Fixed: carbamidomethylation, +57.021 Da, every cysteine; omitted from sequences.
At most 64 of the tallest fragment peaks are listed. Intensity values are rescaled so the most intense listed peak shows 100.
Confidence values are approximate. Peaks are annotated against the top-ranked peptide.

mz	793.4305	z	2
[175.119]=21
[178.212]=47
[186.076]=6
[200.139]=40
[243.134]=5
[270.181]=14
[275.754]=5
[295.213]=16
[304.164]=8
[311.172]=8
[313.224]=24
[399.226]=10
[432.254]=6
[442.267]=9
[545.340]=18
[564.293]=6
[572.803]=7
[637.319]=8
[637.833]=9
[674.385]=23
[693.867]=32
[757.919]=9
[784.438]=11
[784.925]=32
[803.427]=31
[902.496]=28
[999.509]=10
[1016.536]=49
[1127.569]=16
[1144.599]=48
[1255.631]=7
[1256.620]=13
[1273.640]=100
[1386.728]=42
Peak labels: y1 175.12; b2 200.14; int(IE) 243.13; b3-H2O 295.21; y2 304.16; b3 313.22; y3 432.25; b4 442.27; y4 545.34; y9-NH3^2 564.29; y9^2 572.80; y10^2 637.32; y5 674.39; y11^2 693.87; y12^2 757.92; precursor-NH3^2 784.93; y6 803.43; y7 902.50; y8-NH3 999.51; y8 1016.54; y9-NH3 1127.57; y9 1144.60; y10-H2O 1255.63; y10-NH3 1256.62; y10 1273.64; y11 1386.73
Ranked matches:
  AKIEQNVEELKER 0.99
Formula: C67H116N20O24
Calculated monoisotopic mass: 1584.8471 Da
Share of listed intensity explained: 85%
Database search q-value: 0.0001
Protein match: Apolipoprotein A-IV (APOA4, F7FQN6)
Taxon: Macaca mulatta
Observed mass: 1584.846 Da
Order taken from the database: none

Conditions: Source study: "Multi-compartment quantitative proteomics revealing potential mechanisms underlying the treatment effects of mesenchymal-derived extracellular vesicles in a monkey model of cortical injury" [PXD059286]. Species: Macaca mulatta. Proteins were digested with trypsin. Mass spectrometer: Orbitrap Fusion Lumos. Fragmentation method: HCD.